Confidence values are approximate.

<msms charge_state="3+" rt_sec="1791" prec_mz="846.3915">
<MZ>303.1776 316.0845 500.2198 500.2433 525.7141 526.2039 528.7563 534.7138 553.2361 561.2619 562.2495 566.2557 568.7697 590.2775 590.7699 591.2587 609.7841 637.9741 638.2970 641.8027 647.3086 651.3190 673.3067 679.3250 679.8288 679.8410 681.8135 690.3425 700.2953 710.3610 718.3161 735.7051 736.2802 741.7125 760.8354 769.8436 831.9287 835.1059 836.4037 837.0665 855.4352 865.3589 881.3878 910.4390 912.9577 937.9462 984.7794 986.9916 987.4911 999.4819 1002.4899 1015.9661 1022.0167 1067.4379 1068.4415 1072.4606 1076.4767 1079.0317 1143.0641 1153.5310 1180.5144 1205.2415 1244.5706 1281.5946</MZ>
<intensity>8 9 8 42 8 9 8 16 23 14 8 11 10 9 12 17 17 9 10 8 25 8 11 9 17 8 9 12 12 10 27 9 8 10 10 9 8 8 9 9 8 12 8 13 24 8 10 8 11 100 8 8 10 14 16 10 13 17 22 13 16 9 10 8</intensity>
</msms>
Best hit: EQQNAFYE[Carbamidomethyl]ILNMPNLNEEQR
How sure: toss-up
Competing matches: none
Peak assignments:
m/z 303.1776: y2
m/z 500.2198: b4
m/z 500.2433: y8++
m/z 553.2361: b5-H2O
m/z 561.2619: y4
m/z 679.3250: y11++
m/z 700.2953: b6-H2O
m/z 718.3161: b6
m/z 881.3878: b7
m/z 910.4390: y14++
m/z 999.4819: y8
m/z 1067.4379: b8
m/z 1068.4415: b8 iso1
m/z 1180.5144: b9
m/z 1244.5706: y10

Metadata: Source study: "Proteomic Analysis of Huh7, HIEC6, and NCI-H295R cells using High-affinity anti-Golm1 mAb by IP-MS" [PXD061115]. Organism: Homo sapiens. Experimental condition: strain: NCI-H295R; treatment: anti-Golm1 (GP73) antibody pull-down; extract: immunoprecipitation. Enzyme used for proteolysis: trypsin. Instrument used: Bruker Daltonics timsTOF series.